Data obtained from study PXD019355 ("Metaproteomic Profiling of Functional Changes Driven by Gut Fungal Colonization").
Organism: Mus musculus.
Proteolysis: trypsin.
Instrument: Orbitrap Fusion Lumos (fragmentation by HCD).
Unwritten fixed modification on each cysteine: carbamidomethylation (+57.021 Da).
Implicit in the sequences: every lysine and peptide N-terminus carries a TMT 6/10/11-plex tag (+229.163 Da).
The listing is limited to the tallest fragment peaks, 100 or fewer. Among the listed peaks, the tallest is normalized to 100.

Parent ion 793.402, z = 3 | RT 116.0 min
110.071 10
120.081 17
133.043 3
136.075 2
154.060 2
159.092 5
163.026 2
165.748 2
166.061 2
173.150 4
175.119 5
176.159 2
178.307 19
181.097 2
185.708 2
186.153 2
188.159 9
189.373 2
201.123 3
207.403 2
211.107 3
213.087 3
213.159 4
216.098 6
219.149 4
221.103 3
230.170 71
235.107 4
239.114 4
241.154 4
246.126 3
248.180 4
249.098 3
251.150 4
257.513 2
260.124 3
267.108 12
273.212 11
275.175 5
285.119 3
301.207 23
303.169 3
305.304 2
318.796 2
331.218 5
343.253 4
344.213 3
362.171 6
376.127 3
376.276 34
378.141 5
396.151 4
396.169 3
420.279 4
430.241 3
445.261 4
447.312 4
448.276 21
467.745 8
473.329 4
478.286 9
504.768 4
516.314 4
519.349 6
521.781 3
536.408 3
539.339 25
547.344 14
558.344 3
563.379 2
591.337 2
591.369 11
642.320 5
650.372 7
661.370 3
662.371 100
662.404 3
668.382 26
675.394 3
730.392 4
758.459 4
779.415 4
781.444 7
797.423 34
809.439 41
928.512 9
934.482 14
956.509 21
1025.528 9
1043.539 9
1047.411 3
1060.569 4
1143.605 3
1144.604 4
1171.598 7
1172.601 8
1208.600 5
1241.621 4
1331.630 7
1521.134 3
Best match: AFVDFFSQCLHEEYK
Reliability: almost certain
Molecular formula: C105[13C]8H162N22[15N]2O30S | Bond coverage: 14 of 14 | Order not shown by the fragments: none
Ions assigned: 662.371: b4; 230.170: whole tag; 809.439: b5; 797.423: y4; 376.276: y1; 668.382: y3; 539.339: y2; 301.207: b1; 448.276: b2; 956.509: b6; 120.081: immonium F; 934.482: y5; 547.344: b3; 267.108: internal HE; 273.212: a1; 110.071: immonium H; 1043.539: b7; 928.512: a6; 1025.528: b7-H2O; 1172.601: b8 M+1; 467.745: y5²⁺; 1331.630: b9; 650.372: y3-H2O; 1171.598: b8; 781.444: a5; 362.171: internal FVD; 519.349: a3; 216.098: internal SQ; 378.141: internal HEE-H2O; 396.151: internal HEE; 251.150: internal LH; 235.107: internal FS; 420.279: a2; 1144.604: a8 M+1; 239.114: internal HE-CO; 779.415: y4-H2O; 133.043: immonium C(cam); 376.127: internal SQC; 1143.605: a8; 249.098: internal HE-H2O; 136.075: immonium Y